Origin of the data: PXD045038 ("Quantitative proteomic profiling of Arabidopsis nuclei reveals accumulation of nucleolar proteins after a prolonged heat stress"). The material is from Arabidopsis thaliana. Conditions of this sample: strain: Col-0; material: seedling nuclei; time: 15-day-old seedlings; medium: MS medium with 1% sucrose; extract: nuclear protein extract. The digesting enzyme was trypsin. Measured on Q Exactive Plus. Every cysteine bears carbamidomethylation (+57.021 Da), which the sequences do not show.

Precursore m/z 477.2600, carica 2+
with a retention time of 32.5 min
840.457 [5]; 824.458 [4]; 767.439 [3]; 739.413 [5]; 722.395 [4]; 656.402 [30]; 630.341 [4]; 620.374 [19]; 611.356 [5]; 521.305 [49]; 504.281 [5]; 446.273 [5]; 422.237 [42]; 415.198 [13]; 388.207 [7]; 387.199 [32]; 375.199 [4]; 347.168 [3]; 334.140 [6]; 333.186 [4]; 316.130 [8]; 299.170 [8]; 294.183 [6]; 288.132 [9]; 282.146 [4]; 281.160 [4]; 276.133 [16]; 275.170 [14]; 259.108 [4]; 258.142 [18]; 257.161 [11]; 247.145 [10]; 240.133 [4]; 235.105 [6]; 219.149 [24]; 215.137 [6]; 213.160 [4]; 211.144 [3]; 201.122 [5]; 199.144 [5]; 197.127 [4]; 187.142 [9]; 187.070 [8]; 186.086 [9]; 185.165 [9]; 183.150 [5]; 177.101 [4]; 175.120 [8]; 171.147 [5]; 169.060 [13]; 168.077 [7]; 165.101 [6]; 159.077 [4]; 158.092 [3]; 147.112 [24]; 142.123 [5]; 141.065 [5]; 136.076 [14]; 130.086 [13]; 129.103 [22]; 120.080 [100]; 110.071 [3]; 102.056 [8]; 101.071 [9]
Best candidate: EGFVVFQK
Assignment confidence: 0.99
Alternatives: none in contention
Chemical formula: C46H68N10O12
Theoretical neutral mass: 952.5018 Da
Mass error: +3.8 ppm
Bond coverage: 7 of 7
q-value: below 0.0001
Neutral mass: 952.505 Da
Peak identities:
147.112 → y1+
275.170 → y2+
422.237 → y3+
521.305 → y4+
620.374 → y5+
767.439 → y6+
824.458 → y7+
187.070 → b2+
334.140 → b3+
129.103 → y1-H2O+
130.086 → y1-NH3+
257.161 → y2-H2O+
258.142 → y2-NH3+
504.281 → y4-NH3+
169.060 → b2-H2O+
316.130 → b3-H2O+
415.198 → b4-H2O+
102.056 → a1+
159.077 → a2+
171.147 → internal VV-CO
199.144 → internal VV
219.149 → internal FV-CO
247.145 → internal FV
276.133 → internal FQ
375.199 → internal VFQ
101.071 → imm. Q
120.080 → imm. F